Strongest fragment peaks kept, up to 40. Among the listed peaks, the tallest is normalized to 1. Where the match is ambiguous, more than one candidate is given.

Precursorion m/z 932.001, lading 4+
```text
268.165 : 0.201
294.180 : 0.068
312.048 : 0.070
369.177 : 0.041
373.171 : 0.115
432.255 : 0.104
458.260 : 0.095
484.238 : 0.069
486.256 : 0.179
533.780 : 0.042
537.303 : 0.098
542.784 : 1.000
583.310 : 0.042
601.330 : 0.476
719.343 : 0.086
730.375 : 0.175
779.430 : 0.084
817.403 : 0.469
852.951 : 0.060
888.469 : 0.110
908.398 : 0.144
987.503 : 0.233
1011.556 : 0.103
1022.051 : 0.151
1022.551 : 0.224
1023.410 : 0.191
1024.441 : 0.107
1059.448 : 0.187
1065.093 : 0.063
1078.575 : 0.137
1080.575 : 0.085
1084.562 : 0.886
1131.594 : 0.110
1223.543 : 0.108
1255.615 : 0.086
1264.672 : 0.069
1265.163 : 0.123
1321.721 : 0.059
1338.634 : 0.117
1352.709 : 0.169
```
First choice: TGVDLPPVTAAPSSDLNGLLRDAPIGLPGLSEPETVR [90%]
Mods: none
Theoretical neutral mass: 3723.9683 Da
Intensity explained: 68%
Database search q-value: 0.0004
Species: Caulobacter vibrioides
Observed mass: 3723.975 Da
Order not fixed by the main ion series: T1-D4, P7-V8, T9-A11, P12-G26, G29-L30, P33-R37
Marked peaks: 601.330: y5; 730.375: y6; 817.403: y7; 987.503: y9; 1084.562: y10; 542.784: y10²⁺; 1080.575: y32³⁺; 373.171: b4; 486.256: b5; 583.310: b6; 779.430: b8; 1022.551: b11; 1264.672: b26²⁺; 533.780: y10-H2O²⁺; 458.260: a5; 268.165: int(PIG); 294.180: int(PPV); 484.238: int(PGLSE); 537.303: int(PPVTAA); 1265.163: b26²⁺ iso1

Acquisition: Sampled organism(s): Caulobacter vibrioides NA1000. The study examines three hipBA toxin-antitoxin modules in Caulobacter crescentus and their role in antibiotic persistence and phosphorylation of aminoacyl-tRNA synthetases. These runs are an initial phosphoproteome of unstressed wild-type NA1000 in exponential growth, analysed as strong cation exchange fractions enriched for phosphopeptides. Cells lysed by pressure disruption, TCA/acetone protein precipitation, Lys-C/trypsin digestion, SCX fractionation, Fe-IMAC phosphopeptide enrichment; nano-LC C18 reversed phase, Q Exactive data-dependent MS/MS, positive mode. The enzyme used for digestion was trypsin. Fragmentation was carried out by HCD, with Q Exactive as the instrument.